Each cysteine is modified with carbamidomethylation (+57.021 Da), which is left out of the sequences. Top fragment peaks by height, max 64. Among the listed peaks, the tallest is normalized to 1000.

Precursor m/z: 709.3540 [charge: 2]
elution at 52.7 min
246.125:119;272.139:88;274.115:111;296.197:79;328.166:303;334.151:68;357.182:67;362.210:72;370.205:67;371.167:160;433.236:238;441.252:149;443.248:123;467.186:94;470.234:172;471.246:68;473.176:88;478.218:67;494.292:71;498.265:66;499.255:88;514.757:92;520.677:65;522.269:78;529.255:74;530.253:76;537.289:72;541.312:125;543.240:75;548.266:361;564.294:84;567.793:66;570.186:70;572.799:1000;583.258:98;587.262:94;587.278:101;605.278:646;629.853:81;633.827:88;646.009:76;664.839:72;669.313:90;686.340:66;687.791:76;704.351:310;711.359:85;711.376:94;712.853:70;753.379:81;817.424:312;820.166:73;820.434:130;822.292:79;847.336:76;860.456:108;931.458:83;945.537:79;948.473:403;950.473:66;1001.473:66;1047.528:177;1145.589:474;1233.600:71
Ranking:
  SWPVMLVGN(deam)AGTGK 98%
Modified residues: deamidation on N9
Molecular formula: C63H100N16O19S
Share of listed intensity explained: 56%
Cleavages seen: 8 of 13
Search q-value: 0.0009
Residues the ladder does not order: S1-W2, A10-K14
Peak labels:
- a2, 246.125
- b2, 274.115
- int(PVM), 328.166
- b3, 371.167
- y5, 433.236
- int(PVML), 441.252
- b4, 470.234
- y6-H2O, 530.253
- y6, 548.266
- y12-NH3++, 564.294
- y12++, 572.799
- b5-H2O, 583.258
- y7-H2O, 587.278
- y7, 605.278
- y8-H2O, 686.340
- y8, 704.351
- y9, 817.424
- y10-NH3, 931.458
- y10, 948.473
- y11, 1047.528

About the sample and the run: Sample conditions: organism: Macaca fascicularis; material: sperm. The digestion used trypsin. Mass spectrometer: timsTOF Pro.